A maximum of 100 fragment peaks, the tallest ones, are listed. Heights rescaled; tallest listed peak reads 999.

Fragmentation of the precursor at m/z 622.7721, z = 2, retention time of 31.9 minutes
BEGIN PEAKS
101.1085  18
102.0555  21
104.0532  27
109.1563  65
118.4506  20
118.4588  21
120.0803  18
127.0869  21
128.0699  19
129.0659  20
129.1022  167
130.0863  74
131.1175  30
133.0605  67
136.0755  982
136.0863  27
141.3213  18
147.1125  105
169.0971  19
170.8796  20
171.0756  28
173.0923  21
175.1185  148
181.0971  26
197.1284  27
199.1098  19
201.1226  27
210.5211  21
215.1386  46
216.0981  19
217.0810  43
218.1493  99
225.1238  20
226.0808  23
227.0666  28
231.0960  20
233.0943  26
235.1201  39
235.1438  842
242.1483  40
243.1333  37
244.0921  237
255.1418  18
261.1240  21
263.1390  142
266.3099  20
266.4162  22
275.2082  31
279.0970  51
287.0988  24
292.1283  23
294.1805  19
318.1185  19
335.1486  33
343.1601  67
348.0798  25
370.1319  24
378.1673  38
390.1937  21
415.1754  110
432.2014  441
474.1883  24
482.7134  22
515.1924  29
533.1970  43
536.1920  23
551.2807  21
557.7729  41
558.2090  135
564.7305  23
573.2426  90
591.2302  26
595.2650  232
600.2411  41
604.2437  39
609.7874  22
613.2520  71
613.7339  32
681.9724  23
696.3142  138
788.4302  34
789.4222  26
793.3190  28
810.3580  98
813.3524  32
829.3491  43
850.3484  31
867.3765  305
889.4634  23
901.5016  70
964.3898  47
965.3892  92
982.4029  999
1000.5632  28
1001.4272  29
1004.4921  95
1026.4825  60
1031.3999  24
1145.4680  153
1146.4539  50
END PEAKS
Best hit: VYN(+0.98)GNTYPC(+57.02)R
Match confidence: 0.99
PTMs: deamidation on N3 and carbamidomethylation on C9 | Calculated monoisotopic mass: 1243.5292 Da | Intensity explained: 64% | Bonds covered: 9 of 9 | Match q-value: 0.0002 | Source protein: Xyloglucan endotransglucosylase/hydrolase (AXG93_700s1030, A0A176WQ26) | Position in protein: 219-228 | Order not fixed by the main ion series: none
What each peak is: 982.4029 y8, 136.0755 imm. Y, 235.1438 a2, 432.2014 y3, 867.3765 y7, 595.2650 y4, 1145.4680 y9, 175.1185 y1, 263.1390 b2, 696.3142 y5, 415.1754 y3-NH3, 810.3580 y6, 965.3892 y8-NH3, 573.2426 y9 2+, 279.0970 int. YN(+0.98), 964.3898 y8-H2O, 378.1673 b3, 335.1486 y2, 813.3524 b7, 850.3484 y7-NH3, 793.3190 y6-NH3, 287.0988 int. N(+0.98)GN, 564.7305 y9-NH3 2+, 261.1240 int. YP, 216.0981 int. NT, 318.1185 y2-NH3

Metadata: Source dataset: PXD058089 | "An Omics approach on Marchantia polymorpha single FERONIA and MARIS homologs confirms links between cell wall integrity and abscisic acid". Species: Marchantia polymorpha. Recorded for this sample: run type: fraction series; material: thallus with rhizoids; pooled conditions: Tak-1, Tak-2, Mpfer-1, Mpmri-1; extract: strong cation exchange fractionation; fraction: SCX fraction 5. Peptides were produced with trypsin as the protease. Instrument: Q Exactive Plus, HCD.